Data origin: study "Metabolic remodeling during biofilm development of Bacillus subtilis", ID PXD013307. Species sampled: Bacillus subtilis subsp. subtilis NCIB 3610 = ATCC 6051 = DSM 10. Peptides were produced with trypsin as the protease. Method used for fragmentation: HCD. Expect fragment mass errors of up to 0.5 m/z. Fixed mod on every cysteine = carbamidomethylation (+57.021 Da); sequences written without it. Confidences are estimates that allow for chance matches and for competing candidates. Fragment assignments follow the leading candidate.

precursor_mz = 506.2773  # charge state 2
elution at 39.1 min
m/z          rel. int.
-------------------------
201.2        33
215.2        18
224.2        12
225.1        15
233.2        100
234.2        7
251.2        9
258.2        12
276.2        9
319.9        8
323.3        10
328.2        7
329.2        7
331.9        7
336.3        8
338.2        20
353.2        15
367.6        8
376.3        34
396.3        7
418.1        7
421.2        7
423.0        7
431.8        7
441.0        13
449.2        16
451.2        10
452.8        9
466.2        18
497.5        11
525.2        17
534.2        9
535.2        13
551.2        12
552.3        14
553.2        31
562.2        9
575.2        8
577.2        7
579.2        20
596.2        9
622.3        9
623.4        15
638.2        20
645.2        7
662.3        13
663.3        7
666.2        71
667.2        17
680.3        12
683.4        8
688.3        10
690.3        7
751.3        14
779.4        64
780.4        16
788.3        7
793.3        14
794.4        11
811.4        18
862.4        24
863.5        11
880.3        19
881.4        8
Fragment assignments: y2 +TL at 233.2; y5 +HLL at 596.2; y6 +S at 683.4; y7 +Q at 811.4; b2 +AE at 201.2; b5 +QSH at 553.2; b6 +L at 666.2; b7 +L at 779.4; b8 +T at 880.3; y2-H2O at 215.2; y3-H2O at 328.2; b5-H2O at 535.2; b8-H2O at 862.4; precursor-H2O²⁺ at 497.5; b6 isotope at 667.2; b7 isotope at 780.4; b8-H2O isotope at 863.5; b8 isotope at 881.4
First choice: AEQSHLLTL
How sure: high, 99%
Mods: none | Bonds covered: 7 of 8 | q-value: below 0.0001 | Protein's organism: Bacillus subtilis | Observed mass: 1010.540 Da | Residues whose order the peaks leave open: A1-E2